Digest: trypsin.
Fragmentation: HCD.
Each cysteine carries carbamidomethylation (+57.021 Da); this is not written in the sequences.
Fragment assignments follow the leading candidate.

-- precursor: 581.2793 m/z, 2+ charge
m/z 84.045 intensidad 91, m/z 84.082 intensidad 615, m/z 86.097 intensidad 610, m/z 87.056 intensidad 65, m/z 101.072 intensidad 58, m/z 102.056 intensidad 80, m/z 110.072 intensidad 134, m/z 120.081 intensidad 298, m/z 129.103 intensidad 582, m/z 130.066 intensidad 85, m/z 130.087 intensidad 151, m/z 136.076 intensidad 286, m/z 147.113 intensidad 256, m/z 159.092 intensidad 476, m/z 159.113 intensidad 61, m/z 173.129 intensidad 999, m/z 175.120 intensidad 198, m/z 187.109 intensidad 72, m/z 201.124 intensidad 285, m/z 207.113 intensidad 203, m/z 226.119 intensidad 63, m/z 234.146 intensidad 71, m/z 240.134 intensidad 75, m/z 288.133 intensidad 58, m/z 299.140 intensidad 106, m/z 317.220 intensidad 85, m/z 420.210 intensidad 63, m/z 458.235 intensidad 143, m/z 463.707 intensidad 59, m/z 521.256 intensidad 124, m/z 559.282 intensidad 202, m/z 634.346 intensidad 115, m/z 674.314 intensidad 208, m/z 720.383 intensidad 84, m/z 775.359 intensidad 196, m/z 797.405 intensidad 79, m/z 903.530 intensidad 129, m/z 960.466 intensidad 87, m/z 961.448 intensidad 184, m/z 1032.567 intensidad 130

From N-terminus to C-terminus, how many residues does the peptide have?
It has 10 residues.

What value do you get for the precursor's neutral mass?
1160.544 Da, which is the difference m/z − 1.00728 multiplied by 2.

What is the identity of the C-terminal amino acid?
Arginine, R.

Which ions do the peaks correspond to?
173.129: a2, 86.097: Imm-L/I, 159.092: Imm-W, 201.124: b2, 674.314: y6, 559.282: y5, 175.120: y1, 775.359: y7, 961.448: y8, 458.235: y4, 288.133: int WT

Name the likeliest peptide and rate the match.
SIWTDTPADR (0.99)
Looks chimeric with: SIYYITGESK, charge 2, m/z 580.80; its peaks: 147.113: y1, 234.146: y2, 420.210: y4, 521.256: y5, 634.346: y6, 797.405: y7, 960.466: y8